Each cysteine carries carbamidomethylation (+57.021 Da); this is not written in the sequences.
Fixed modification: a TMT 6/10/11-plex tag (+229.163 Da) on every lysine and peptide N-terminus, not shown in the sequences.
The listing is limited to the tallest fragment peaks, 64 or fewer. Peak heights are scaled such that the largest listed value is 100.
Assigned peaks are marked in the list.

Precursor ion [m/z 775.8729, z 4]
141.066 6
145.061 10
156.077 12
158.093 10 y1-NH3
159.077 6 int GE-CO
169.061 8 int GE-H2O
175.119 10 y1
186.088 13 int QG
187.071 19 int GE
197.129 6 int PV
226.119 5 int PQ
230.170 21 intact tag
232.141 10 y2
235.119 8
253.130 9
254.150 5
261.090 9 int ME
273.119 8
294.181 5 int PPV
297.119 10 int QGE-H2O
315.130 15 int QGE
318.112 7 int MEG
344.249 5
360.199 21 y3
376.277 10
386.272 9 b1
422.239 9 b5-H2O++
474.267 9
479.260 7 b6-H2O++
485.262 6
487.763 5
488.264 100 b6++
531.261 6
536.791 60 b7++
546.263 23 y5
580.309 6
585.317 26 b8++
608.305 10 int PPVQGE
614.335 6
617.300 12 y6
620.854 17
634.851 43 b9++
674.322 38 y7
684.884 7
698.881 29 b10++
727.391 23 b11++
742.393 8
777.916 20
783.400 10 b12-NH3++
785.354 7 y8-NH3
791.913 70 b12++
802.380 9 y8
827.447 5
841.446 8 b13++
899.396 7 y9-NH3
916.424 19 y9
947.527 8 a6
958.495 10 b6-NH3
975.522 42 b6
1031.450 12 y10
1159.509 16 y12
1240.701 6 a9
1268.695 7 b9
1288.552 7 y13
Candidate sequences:
- RPQYSNPPVQGEVMEGADNQGAGEQGR (firm, 99%)
Elemental formula: C125[13C]4H203N40[15N]O46S; Calculated mass: 3099.4631 Da; Mass error: -0.2 ppm; Bond coverage: 20 of 26; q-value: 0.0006; From protein: Y-box-binding protein 1 (Ybx1, P62960); Residues: 203-229; Species: Mus musculus; Stretches of unproven order: P2-N6, G16-A17, G23-E24

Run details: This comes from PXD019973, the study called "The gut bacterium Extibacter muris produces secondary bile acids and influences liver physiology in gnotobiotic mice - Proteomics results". Species sampled: Mus musculus. The sample: material: liver. Proteins were proteolysed with trypsin. The instrument used was Q Exactive HF.